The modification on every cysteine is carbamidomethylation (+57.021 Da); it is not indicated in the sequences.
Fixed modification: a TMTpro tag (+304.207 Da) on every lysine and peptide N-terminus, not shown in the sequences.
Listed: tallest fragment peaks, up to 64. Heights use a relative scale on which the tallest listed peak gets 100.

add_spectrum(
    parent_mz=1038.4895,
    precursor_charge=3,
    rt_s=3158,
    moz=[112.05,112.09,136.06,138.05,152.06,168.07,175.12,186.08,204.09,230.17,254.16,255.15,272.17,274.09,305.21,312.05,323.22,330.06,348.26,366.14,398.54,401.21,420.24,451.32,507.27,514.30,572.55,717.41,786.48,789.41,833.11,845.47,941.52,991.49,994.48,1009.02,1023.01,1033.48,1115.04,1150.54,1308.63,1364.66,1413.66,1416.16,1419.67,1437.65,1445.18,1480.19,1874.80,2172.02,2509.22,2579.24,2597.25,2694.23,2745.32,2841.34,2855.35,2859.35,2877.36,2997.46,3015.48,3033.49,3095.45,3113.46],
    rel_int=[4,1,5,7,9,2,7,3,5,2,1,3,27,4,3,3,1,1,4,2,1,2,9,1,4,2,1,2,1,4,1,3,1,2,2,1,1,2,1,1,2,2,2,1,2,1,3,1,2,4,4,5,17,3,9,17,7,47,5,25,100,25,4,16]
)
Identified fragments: 175.12 is y1 +R, 272.17 is y2 +P, 401.21 is y3 +E, 514.30 is y4 +I, 789.41 is y7 +TSS, 994.48 is y18^2+, 2694.23 is y25, 420.24 is b1 +D, 507.27 is b2 +S, 717.41 is b4 +PL, 845.47 is b5 +Q, 254.16 is y2-H2O, 255.15 is y2-NH3, 2509.22 is y24-H3PO4, 3113.46 is p, 112.09 is R-NH3 immonium, 305.21 is whole tag
Proposed peptide: DSPLQGS(+79.97)GQQNSQAGQRNSTSSIEPR
Certainty: likely
Other contenders: DSPLQGSGQQNSQAGQRNS(+79.97)TSSIEPR - unlikely
Protein: non-specific serine/threonine protein kinase (Map4k4, A0A0G2K7W4) | Precursor neutral mass: 3112.447 Da

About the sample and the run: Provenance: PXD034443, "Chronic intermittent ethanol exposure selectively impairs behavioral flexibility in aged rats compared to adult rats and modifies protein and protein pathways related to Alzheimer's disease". Sample organism: Rattus norvegicus. The sample: material: hippocampus; time: aged (70 weeks old at start); extract: phosphopeptide enrichment; tmt mix: ethanol gavage and water gavage rats; fraction: 4. Proteolysis was carried out with trypsin. The spectra were recorded on Q Exactive HF.